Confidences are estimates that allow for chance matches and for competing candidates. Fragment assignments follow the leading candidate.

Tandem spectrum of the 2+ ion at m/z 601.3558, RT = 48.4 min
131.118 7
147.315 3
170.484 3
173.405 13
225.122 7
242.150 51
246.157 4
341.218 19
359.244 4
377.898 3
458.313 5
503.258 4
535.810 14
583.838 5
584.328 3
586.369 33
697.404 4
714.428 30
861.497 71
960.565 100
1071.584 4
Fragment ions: b2-NH3+ 225.122; b2+ 242.150; y2+ 246.157; b3+ 341.218; y3+ 359.244; y4+ 458.313; y6+ 586.369; y7-NH3+ 697.404; y7+ 714.428; y8+ 861.497; y9+ 960.565
Sequence: IQVFQGAVIAR 0.99
Modifications: none
Molecular formula: C55H92N16O14
Theoretical neutral mass: 1200.6979 Da
Error: -0.7 ppm
Intensity explained: 85%
Protein: Large ribosomal subunit protein bL19 (rplS, A0A0D8FVM7)
Position in protein: 39-49
Protein's organism: Ferrimicrobium acidiphilum
Measured neutral mass: 1200.697 Da

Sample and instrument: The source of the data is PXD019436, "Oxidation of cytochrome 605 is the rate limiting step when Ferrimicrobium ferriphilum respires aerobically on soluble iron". The biological source of the sample is Ferrimicrobium acidiphilum DSM 19497. Experimental condition: strain: DSM 19497; material: cells. Peptides were generated by digestion with trypsin. Precursors were fragmented using HCD; instrument: Orbitrap Fusion.